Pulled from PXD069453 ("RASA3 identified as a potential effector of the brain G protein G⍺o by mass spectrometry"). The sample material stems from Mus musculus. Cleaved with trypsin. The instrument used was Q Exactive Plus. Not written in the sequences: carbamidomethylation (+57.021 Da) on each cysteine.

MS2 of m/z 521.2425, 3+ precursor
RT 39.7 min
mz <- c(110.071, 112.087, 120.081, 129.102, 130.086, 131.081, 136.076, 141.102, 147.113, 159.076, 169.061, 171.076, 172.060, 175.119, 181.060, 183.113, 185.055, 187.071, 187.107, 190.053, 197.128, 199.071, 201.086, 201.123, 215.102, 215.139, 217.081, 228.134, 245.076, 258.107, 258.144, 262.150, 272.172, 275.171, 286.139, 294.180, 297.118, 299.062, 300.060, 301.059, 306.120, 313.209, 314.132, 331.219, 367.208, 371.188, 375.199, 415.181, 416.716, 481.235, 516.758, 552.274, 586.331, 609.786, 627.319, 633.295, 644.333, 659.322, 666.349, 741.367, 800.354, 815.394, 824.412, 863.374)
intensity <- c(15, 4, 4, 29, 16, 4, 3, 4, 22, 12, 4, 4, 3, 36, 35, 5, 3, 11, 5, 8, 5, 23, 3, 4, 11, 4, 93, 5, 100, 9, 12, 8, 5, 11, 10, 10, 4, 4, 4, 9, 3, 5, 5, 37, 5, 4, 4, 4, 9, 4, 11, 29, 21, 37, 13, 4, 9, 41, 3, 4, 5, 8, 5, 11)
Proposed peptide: DEVDAAESTPTDRR
Confidence: 0.99
Error: +2.6 ppm | Explained intensity: 59% | Species: Mus musculus
Fragment ions: b2 at 245.076, a2 at 217.081, y12^2+ at 659.322, y2 at 331.219, y11^2+ at 609.786, y1 at 175.119, y10^2+ at 552.274, y5-NH3 at 627.319, DA-CO internal at 159.076, VD internal at 215.102, DA internal at 187.071, y9^2+ at 516.758, VDA internal at 286.139, y7^2+ at 416.716, DAA internal at 258.107, y7-NH3 at 815.394, y2-H2O at 313.209, PTD internal at 314.132, VD-CO internal at 187.107, y8^2+ at 481.235, EVDA internal at 415.181, imm R-NH3 at 112.087, AE internal at 201.086